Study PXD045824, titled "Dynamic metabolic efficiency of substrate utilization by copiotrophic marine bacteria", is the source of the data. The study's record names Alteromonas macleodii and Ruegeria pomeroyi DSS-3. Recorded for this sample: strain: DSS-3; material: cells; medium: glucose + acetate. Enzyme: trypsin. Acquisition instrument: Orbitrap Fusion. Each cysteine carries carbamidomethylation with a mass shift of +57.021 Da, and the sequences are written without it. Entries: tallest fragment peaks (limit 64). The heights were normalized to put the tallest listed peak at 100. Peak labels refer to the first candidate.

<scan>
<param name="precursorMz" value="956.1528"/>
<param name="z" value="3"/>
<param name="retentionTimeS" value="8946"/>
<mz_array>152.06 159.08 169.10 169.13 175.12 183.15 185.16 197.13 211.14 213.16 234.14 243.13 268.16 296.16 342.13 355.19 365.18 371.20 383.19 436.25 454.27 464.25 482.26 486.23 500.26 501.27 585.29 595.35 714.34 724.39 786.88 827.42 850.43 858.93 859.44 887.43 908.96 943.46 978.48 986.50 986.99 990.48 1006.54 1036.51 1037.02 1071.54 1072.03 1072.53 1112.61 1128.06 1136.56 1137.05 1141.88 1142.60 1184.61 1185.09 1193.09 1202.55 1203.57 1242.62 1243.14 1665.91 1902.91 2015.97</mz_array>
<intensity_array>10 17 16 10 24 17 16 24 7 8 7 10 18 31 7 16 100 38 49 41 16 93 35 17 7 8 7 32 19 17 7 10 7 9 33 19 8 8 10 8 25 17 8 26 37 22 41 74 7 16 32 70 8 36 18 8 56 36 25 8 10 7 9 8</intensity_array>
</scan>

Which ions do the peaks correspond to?
mz,ion
234.14,y(2)+ +SK
371.20,y(3)+ +H
486.23,y(4)+ +D
585.29,y(5)+ +V
714.34,y(6)+ +E
827.42,y(7)+ +L
990.48,y(8)+ +Y
1202.55,y(10)+ +PD
786.88,y(13)++ +RDV
943.46,y(16)++ +LAE
986.99,y(17)++ +S
1036.51,y(18)++ +V
1072.03,y(19)++ +A
1136.56,y(20)++ +E
1193.09,y(21)++ +L
1242.62,y(22)++ +V
296.16,b(3)+ +(pyro)-QLA
383.19,b(4)+ +S
482.26,b(5)+ +V
595.35,b(6)+ +L
724.39,b(7)+ +E
978.48,y(17)-NH3++
1128.06,y(20)-NH3++
365.18,b(4)-H2O+
464.25,b(5)-H2O+
197.13,a(2)+
268.16,a(3)+
355.19,a(4)+
454.27,a(5)+
159.08,AS internal
185.16,VL-CO internal
213.16,VL internal
243.13,LE internal
1072.53,y(19)++ isotope
1137.05,y(20)++ isotope

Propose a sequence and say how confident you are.
1) (pyro)-QLASVLEAVSLAERDVPDYLEVDHSK 0.99

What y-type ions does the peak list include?
y2, y3, y4, y5, y6, y7, y8, y10, y13, y16, y17, y18, y19, y20, y21 and y22.

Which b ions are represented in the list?
b3, b4, b5, b6 and b7.

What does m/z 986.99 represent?
At m/z 986.99 the ion is y(17)++, which denotes the last 17 residues (SLAERDVPDYLEVDHSK), charge 2+.